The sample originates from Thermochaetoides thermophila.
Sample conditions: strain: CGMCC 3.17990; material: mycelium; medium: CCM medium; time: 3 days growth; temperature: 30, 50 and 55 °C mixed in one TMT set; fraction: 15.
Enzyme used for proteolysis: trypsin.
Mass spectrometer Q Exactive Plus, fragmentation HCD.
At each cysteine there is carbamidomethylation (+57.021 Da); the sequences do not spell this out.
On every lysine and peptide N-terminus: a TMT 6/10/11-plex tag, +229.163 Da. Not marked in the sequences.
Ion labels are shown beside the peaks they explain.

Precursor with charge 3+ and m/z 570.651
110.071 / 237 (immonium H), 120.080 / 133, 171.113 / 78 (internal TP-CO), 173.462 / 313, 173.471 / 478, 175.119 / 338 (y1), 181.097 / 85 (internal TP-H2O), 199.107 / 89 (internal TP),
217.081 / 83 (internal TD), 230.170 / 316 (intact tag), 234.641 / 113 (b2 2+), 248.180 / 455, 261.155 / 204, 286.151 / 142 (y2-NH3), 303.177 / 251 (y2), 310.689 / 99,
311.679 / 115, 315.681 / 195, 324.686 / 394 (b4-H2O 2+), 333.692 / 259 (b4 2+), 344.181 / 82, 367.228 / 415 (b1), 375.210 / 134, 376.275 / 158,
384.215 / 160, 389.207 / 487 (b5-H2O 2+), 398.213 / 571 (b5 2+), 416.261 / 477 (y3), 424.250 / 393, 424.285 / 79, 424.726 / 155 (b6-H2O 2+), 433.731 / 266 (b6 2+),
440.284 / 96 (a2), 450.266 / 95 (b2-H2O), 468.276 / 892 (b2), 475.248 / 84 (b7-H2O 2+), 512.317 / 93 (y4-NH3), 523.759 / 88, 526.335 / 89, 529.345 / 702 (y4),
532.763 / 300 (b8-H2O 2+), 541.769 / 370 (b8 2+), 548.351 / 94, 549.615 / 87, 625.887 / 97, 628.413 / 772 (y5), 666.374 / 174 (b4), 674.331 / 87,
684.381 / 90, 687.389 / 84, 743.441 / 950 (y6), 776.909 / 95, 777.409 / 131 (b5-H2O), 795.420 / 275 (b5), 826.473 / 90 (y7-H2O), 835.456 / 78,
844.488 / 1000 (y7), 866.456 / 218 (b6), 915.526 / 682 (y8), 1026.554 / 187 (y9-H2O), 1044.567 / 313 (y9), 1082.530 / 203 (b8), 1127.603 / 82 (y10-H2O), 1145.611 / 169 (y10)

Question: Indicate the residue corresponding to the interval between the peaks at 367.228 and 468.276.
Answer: Delta = 101.048; match: threonine (T) (residue mass 101.048).

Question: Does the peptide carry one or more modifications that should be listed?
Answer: No, none.

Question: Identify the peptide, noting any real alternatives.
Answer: HTPTEATDVLLQR, almost certain

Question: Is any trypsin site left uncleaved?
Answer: No missed sites.

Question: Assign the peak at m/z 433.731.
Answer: The signal at m/z 433.731 corresponds to b6 2+, namely the first 6 residues (HTPTEA), charge 2+.

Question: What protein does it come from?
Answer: MAGE domain-containing protein (CTHT_0012190, G0S134, Chaetomium thermophilum), residues 149 to 161.